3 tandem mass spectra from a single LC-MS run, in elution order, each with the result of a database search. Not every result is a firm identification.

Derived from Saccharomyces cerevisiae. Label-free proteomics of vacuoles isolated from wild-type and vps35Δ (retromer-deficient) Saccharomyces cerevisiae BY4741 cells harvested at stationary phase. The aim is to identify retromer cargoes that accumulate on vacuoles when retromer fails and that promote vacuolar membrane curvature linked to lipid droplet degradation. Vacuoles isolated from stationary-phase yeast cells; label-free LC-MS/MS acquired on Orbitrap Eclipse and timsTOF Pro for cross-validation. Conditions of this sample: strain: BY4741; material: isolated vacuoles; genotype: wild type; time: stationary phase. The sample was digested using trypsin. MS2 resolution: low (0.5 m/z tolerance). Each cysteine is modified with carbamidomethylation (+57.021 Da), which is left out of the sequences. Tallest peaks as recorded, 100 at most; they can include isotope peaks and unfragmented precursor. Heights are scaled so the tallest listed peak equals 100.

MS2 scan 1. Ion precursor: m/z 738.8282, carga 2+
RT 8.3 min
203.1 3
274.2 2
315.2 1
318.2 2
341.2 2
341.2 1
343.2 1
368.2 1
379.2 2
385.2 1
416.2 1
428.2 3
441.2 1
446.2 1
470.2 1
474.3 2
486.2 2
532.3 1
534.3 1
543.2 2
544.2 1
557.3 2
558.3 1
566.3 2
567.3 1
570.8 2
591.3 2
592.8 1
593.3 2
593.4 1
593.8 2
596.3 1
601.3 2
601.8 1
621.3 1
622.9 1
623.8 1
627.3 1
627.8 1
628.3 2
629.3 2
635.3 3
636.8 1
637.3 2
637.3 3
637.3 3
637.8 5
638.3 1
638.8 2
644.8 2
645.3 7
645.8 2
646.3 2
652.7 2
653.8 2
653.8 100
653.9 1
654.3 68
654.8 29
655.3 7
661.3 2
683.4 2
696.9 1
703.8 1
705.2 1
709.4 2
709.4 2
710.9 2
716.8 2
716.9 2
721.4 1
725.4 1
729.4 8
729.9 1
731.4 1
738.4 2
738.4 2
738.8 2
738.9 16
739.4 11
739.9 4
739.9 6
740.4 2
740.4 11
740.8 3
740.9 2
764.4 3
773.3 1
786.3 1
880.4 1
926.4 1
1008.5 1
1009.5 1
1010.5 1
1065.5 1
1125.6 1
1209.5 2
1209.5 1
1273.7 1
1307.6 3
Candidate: GLPGSGEDETTGNDK (weak)
Measured neutral mass: 1475.642 Da
Matched peaks:
635.3	y6
653.8	y13²⁺
764.4	y7

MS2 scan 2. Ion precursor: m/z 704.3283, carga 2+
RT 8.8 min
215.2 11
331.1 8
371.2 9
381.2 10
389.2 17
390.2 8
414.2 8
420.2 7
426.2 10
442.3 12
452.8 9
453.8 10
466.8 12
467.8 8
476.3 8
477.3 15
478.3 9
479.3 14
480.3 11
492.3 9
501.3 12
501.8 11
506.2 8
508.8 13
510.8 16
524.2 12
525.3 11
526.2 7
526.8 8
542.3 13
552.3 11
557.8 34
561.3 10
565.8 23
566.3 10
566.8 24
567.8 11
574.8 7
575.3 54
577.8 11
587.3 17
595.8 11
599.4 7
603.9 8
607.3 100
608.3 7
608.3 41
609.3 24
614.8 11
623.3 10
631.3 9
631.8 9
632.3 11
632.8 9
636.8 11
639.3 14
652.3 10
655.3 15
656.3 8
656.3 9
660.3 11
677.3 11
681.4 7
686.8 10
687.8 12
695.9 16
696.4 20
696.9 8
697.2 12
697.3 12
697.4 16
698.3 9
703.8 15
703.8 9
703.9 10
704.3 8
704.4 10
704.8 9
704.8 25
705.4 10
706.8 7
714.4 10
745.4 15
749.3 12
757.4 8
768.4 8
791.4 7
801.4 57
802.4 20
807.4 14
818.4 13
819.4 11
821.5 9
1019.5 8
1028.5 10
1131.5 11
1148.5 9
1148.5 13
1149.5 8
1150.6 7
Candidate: HVSGPEPNNSEIQ (very strong)
Mods: none
Backbone bonds with an ion: 6 of 12
Measured neutral mass: 1406.642 Da
Peptide ends: one end was not made by the enzyme
Stretches of unproven order: H1-G4, P5-E6, P7-N8, I12-Q13
Matched peaks:
371.2	y3-H2O
381.2	b4
389.2	y3
476.3	y4
574.8	b11²⁺
607.3	b6
608.3	b6 13C
801.4	y7
802.4	y7 13C
818.4	b8
1019.5	b10
1131.5	b11-NH3
1148.5	b11
1149.5	b11 13C

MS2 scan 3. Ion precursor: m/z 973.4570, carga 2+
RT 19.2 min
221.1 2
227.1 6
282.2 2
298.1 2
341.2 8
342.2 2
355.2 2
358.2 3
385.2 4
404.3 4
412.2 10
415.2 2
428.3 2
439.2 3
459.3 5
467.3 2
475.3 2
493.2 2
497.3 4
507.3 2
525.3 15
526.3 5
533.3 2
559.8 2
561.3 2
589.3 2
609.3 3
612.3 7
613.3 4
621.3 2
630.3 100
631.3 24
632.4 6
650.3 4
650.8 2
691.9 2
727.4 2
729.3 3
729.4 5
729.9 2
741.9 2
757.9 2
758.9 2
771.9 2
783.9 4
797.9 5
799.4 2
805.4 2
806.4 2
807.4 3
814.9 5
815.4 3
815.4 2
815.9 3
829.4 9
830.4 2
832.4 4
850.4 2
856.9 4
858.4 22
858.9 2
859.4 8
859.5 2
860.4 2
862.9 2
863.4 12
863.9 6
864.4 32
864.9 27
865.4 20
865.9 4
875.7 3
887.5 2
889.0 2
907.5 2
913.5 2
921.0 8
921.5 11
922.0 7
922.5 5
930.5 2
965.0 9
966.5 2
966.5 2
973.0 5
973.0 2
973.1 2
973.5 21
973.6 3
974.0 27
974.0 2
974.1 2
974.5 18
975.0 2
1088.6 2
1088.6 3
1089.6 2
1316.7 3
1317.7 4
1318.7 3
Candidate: VFNGGHM[Oxidation]VPFDVPENALS (very strong)
Mods: oxidation on M7
Backbone bonds with an ion: 7 of 17
Measured neutral mass: 1944.899 Da
Peptide ends: one end was not made by the enzyme
Stretches of unproven order: V1-V8, P9-D11, N15-A16
Matched peaks:
404.3	y4
533.3	y5
630.3	y6
631.3	y6 13C
729.4	y7
858.4	b8
864.4	b16²⁺
921.0	b17²⁺
1088.6	y10
1089.6	y10 13C
1317.7	y12-NH3
1318.7	y12-NH3 13C